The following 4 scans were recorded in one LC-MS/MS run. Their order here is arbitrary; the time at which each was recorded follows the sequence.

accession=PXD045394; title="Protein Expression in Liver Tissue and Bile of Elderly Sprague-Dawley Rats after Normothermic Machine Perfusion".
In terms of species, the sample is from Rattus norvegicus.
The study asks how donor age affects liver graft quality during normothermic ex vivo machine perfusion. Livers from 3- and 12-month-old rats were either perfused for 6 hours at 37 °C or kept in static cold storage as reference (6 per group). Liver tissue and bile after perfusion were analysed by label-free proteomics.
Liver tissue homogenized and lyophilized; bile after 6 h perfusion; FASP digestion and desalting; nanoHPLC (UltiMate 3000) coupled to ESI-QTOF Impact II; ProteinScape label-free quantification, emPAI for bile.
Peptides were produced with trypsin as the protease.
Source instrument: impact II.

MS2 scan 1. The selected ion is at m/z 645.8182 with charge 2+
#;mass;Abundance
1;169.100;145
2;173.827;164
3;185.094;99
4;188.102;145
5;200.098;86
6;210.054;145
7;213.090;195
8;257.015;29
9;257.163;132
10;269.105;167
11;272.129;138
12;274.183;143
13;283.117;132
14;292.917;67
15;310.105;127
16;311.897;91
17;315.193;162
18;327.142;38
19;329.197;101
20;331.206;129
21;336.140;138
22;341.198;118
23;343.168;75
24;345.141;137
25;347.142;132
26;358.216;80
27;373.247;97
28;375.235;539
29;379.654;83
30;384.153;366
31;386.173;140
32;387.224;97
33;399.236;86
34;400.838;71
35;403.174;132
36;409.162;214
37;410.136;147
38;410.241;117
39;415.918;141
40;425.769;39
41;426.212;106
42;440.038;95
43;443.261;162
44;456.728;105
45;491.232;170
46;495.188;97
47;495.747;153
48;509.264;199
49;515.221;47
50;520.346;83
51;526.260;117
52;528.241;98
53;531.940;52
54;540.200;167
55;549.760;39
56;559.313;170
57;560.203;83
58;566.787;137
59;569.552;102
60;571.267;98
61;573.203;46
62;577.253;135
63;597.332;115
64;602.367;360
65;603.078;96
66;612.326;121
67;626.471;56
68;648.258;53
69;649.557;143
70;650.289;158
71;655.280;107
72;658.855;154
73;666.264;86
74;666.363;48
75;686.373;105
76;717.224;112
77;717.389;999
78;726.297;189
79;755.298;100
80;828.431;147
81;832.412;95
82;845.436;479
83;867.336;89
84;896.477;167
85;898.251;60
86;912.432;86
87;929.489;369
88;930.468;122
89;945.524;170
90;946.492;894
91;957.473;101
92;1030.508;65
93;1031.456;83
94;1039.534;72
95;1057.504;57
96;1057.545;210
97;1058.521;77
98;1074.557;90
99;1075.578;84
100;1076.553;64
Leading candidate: ESQTQDNITVR
How sure: very high, 99%
Competing matches: none close
Peak assignments: 257.163 y2-NH3, 274.183 y2, 345.141 b3, 375.235 y3, 602.367 y5, 717.389 y6, 828.431 y7-NH3, 845.436 y7, 946.492 y8, 1057.545 y9-NH3, 1074.557 y9
RT (min): 20.7

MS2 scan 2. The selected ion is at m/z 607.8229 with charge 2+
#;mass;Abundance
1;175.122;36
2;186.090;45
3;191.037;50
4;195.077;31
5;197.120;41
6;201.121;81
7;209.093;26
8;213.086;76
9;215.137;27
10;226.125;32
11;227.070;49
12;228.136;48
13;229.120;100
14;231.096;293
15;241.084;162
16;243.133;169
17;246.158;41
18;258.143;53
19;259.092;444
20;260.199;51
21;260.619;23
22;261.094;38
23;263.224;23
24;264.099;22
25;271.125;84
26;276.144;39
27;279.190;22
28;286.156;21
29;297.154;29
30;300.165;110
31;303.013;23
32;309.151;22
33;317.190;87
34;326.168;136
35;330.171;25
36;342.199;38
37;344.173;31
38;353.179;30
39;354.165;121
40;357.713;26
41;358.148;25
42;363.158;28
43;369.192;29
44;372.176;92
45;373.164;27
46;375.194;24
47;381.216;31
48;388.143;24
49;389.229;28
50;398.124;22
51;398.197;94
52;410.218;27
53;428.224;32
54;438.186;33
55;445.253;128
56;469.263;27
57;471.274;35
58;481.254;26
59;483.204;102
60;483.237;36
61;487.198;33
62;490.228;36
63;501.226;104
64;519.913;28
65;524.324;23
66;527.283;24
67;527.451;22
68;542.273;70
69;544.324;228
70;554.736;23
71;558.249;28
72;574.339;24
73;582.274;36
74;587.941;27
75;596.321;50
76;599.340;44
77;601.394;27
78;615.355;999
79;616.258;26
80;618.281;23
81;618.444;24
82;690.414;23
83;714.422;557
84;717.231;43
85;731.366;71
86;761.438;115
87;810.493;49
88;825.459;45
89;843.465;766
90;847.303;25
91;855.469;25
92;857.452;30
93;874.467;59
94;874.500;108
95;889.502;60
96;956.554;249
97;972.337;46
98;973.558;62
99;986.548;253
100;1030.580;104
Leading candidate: EEIEVAVQAAR
How sure: very high, 99%
Competing matches: none close
Peak assignments: 215.137 int(EI-CO), 228.136 int(VQ), 231.096 a2, 241.084 b2-H2O, 243.133 int(EI), 246.158 y2, 259.092 b2, 300.165 y3-NH3, 317.190 y3, 354.165 b3-H2O, 357.713 y7²⁺, 372.176 b3, 428.224 y4-NH3, 445.253 y4, 483.204 b4-H2O, 501.226 b4, 527.283 y5-NH3, 544.324 y5, 582.274 b5-H2O, 615.355 y6, 714.422 y7, 825.459 y8-H2O, 843.465 y8, 956.554 y9
RT (min): 40.6

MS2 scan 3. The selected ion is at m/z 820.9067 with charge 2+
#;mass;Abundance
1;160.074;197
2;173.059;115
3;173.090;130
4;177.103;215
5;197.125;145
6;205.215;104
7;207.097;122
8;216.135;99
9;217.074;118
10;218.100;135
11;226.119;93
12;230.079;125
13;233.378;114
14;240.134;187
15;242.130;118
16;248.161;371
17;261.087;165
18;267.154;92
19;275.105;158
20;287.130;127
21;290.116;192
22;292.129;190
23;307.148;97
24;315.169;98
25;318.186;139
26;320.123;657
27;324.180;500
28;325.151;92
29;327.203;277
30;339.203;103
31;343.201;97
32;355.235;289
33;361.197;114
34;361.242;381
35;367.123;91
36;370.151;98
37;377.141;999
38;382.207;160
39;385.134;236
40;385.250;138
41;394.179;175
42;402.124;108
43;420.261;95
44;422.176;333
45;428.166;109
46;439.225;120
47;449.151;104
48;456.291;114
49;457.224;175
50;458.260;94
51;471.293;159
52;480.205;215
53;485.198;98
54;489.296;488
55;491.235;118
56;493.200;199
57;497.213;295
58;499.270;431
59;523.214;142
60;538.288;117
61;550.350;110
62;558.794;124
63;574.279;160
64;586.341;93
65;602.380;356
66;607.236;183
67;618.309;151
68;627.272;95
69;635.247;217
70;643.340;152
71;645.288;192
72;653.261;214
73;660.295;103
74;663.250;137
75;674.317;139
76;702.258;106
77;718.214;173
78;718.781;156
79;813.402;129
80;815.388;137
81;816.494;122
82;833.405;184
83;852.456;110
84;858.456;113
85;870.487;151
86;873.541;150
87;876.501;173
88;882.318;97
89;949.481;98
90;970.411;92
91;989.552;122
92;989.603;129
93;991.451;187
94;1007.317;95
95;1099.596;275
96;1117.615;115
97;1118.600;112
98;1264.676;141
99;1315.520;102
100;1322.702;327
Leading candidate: DGFGFEDGTLLQLTK
How sure: very high, 99%
Competing matches: none close
Peak assignments: 173.059 b2, 248.161 y2, 292.129 a3, 320.123 b3, 355.235 int(LLQ), 361.242 y3, 377.141 b4, 471.293 y4-H2O, 489.296 y4, 602.380 y5, 635.247 b6-H2O, 653.261 b6, 873.541 y8, 1099.596 y10-H2O, 1117.615 y10, 1264.676 y11
RT (min): 87.3

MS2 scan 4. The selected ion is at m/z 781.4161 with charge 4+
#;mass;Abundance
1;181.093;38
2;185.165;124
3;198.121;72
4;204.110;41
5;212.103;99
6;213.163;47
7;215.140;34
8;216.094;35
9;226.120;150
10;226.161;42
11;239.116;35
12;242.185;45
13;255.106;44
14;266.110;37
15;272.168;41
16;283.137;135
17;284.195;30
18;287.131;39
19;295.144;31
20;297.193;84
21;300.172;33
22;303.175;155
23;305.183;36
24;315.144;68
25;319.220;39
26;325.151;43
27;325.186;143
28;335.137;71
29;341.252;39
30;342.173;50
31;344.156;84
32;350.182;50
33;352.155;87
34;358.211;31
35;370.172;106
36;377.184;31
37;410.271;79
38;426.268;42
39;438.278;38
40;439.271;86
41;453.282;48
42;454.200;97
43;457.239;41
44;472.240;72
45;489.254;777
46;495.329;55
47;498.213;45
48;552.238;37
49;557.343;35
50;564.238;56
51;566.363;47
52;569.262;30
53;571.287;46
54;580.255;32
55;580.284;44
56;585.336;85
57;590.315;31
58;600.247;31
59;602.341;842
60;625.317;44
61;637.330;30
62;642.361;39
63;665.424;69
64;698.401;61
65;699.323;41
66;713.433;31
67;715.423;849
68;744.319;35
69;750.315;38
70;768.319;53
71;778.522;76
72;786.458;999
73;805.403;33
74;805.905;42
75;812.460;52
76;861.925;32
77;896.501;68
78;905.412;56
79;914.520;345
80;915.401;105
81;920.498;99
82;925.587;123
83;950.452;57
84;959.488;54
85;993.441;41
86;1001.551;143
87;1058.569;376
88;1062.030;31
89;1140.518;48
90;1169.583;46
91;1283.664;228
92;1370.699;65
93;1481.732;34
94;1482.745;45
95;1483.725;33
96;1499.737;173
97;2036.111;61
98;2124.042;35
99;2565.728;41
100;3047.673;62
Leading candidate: VLKPGGLLFFWEHVSEPQGSQALLWQR
How sure: very high, 99%
Competing matches: none close
Peak assignments: 185.165 a2, 198.121 int(PQ-CO), 212.103 int(PGG), 213.163 b2, 226.120 int(PQ), 242.185 int(LK), 283.137 int(PQG), 284.195 int(GLL), 295.144 int(FF), 300.172 int(LW), 303.175 y2, 315.144 int(WQ), 325.186 int(PGGL), 341.252 b3, 344.156 int(GSQA), 358.211 y5²⁺, 370.172 int(PQGS), 426.268 int(QALL), 489.254 y3, 495.329 b5, 569.262 int(PQGSQA), 585.336 int(PGGLLF), 602.341 y4, 665.424 b7, 698.401 y5-NH3, 715.423 y5, 778.522 b8, 786.458 y6, 812.460 b14²⁺, 914.520 y7, 920.498 b16²⁺, 925.587 b9, 1001.551 y8, 1058.569 y9, 1169.583 y10-NH3, 1283.664 y11, 1481.732 y13-H2O, 1482.745 y13-NH3, 1499.737 y13
RT (min): 94.3